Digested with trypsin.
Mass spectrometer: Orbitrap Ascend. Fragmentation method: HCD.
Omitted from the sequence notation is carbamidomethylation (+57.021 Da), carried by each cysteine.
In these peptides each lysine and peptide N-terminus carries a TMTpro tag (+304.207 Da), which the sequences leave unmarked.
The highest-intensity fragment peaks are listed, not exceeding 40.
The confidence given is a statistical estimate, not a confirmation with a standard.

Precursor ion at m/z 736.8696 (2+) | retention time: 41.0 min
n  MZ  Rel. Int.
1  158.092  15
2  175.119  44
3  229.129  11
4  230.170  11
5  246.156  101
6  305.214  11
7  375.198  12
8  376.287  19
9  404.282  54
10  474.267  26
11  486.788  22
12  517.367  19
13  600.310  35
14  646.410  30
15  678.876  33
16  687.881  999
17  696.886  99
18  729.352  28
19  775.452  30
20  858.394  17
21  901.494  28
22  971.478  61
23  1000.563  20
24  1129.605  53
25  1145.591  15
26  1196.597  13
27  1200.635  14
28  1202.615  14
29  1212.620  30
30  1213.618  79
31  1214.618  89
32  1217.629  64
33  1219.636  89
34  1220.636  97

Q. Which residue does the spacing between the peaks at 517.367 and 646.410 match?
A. The gap amounts to 129.043; the matching residue is glutamate (E) at residue mass 129.043.

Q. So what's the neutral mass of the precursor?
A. Evaluating 2 × (m/z − 1.00728) gives 1471.725 Da.

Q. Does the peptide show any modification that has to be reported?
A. Affirmative: phosphorylation on S6.

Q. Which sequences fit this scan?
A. VLEEGS(ph)VEAR (confidence 99%)

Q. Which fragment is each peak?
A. y(1) 175.119, y(2) 246.156, y(3) 375.198, y(4) 474.267, b(1) 404.282, b(2) 517.367, b(3) 646.410, b(4) 775.452, y(1)-NH3 158.092, y(2)-NH3 229.129, y(6)-H3PO4 600.310, y(7)-H3PO4 729.352, y(8)-H3PO4 858.394, y(9)-H3PO4 971.478, b(6)-H3PO4 901.494, b(7)-H3PO4 1000.563, b(8)-H3PO4 1129.605, b(9)-H3PO4 1200.635, a(1) 376.287, precursor-H3PO4^2 687.881, whole tag 305.214

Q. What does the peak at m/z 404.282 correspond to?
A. m/z: 404.282 | Ion: b(1) | Description: the first residue (V), charge 1+

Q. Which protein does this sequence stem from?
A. Coiled-coil domain-containing protein 124 (CCDC124, Q96CT7), residues 136 to 145.

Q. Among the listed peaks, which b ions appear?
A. b1, b2, b3 and b4.